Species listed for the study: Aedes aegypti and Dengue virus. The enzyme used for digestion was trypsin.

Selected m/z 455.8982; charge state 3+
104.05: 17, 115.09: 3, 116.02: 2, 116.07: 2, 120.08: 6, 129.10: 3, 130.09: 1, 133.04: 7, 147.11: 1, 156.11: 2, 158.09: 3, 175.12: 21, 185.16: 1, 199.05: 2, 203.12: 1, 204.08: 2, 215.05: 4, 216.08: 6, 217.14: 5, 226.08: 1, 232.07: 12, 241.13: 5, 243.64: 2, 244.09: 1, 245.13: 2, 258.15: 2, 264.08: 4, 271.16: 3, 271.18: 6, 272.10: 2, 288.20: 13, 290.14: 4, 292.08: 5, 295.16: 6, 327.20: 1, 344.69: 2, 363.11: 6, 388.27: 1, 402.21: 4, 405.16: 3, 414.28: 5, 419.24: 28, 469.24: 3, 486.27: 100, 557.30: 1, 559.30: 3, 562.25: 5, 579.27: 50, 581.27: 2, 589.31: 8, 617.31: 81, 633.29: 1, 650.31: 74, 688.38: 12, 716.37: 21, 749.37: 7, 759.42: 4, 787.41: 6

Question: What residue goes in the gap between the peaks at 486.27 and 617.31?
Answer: Difference 131.04, in line with methionine (M) (residue mass 131.04).

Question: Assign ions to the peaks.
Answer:
- y1, 175.12
- y2, 288.20
- y3, 419.24
- y4, 579.27
- y4^2+, 290.14
- y5, 650.31
- y6, 749.37
- b2, 258.15
- b4, 486.27
- b4^2+, 243.64
- b5, 617.31
- b6, 716.37
- b7, 787.41
- y1-NH3, 158.09
- y2-NH3, 271.18
- y4-NH3, 562.25
- y5-NH3, 633.29
- b2-NH3, 241.13
- b4-NH3, 469.24
- a5, 589.31
- a6, 688.38
- a7, 759.42
- internal AC[+57.0215]-CO, 204.08
- internal MI-CO, 217.14
- internal AC[+57.0215], 232.07
- internal MI, 245.13
- internal C[+57.0215]M-CO, 264.08
- internal C[+57.0215]M, 292.08
- internal AC[+57.0215]M, 363.11
- internal C[+57.0215]MI, 405.16
- imm. M, 104.05
- imm. C(cam), 133.04

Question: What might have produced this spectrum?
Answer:
1) TRLDMVAC[+57.0215]MIR: 0.99

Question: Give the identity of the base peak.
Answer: At m/z 486.27 the ion is b4, which denotes the first 4 residues (TRLD), charge 1+.

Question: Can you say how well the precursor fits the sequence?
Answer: The error is +0.1 ppm relative to the theoretical m/z of 455.8982.

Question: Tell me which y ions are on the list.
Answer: y1, y2, y3, y4, y5 and y6.

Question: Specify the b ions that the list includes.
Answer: b2, b4, b5, b6 and b7.